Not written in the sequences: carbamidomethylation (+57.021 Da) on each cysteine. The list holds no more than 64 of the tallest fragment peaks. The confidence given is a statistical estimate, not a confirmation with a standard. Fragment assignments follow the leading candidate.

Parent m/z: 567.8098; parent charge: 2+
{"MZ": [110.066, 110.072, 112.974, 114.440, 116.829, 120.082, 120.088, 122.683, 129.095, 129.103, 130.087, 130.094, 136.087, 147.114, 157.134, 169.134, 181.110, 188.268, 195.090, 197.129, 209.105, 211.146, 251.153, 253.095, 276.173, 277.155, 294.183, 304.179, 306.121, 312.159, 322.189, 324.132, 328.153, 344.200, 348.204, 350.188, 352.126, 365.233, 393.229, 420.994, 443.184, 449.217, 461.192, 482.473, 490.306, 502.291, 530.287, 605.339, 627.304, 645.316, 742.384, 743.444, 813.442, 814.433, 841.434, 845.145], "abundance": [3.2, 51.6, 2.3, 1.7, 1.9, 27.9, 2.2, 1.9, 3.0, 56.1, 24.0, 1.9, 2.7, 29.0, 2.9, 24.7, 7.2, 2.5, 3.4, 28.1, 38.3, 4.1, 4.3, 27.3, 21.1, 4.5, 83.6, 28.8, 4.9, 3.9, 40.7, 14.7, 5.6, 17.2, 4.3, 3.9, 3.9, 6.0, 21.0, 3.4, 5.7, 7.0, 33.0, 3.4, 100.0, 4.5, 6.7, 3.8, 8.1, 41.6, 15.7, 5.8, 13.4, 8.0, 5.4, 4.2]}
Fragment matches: 147.11 is y1 +K, 294.18 is y2 +F, 490.31 is y4 +PV, 605.34 is y5 +D, 322.19 is b3 +ALH, 393.23 is b4 +A, 530.29 is b5 +H, 645.32 is b6 +D, 841.43 is b8 +PV, 129.10 is y1-H2O, 130.09 is y1-NH3, 276.17 is y2-H2O, 277.16 is y2-NH3, 304.18 is b3-H2O, 627.30 is b6-H2O, 157.13 is a2, 365.23 is a4, 502.29 is a5, 813.44 is a8, 169.13 is int. PV-CO, 181.11 is int. HA-CO, 197.13 is int. PV, 209.11 is int. HA, 251.15 is int. LH, 253.10 is int. HD, 312.16 is int. DPV, 324.13 is int. AHD, 344.20 is int. PVF, 449.22 is int. HDPV, 461.19 is int. HAHD, 110.07 is immonium H, 120.08 is immonium F
Possible identities:
1. ALHAHDPVFK [99%]
Modified residues: none
Elemental formula: C53H79N15O13
Mass error: +6.0 ppm
Bonds covered: 6 of 9
Source protein: Phytanoyl-CoA dioxygenase domain-containing protein 1 (PHYHD1, Q5SRE7)
Protein positions: 106-115
Observed mass: 1133.605 Da
Stretches of unproven order: A1-H3, P7-V8

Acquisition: Source species: Homo sapiens. Fragmentation was done with HCD.